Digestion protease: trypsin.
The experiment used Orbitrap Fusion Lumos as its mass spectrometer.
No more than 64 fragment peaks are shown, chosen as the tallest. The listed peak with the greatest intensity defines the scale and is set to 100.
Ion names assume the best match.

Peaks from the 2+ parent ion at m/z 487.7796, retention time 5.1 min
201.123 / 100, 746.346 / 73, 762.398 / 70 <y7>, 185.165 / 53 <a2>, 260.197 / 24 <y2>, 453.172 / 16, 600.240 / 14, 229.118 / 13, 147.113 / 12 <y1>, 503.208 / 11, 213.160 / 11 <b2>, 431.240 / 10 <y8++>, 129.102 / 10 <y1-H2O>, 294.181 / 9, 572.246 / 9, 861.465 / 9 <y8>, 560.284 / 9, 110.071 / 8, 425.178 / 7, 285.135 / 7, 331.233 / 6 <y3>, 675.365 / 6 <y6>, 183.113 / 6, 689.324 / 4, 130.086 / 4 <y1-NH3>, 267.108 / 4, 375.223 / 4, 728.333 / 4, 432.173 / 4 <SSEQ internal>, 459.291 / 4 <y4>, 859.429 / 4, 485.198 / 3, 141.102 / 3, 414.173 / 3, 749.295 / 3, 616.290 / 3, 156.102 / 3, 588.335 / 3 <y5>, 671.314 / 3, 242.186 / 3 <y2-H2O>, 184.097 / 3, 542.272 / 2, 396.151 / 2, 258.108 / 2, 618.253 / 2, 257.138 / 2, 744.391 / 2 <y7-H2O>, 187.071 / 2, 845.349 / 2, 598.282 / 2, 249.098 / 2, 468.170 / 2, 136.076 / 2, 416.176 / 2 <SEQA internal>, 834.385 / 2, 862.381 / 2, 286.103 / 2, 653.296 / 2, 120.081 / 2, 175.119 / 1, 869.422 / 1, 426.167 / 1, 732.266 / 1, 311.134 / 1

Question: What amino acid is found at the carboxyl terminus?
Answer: Lysine, i.e. K.

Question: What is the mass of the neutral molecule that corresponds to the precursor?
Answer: Taking the proton mass 1.00728 off the m/z and then multiplying by 2 gives 973.545 Da.

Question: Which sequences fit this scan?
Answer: LVSSEQALK
Match probability: 0.99

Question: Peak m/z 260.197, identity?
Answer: That peak, m/z 260.197, is y2: the last 2 residues (LK), charge 1+.

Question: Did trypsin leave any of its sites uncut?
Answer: No missed sites.

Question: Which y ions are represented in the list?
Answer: y1, y2, y3, y4, y5, y6, y7 and y8.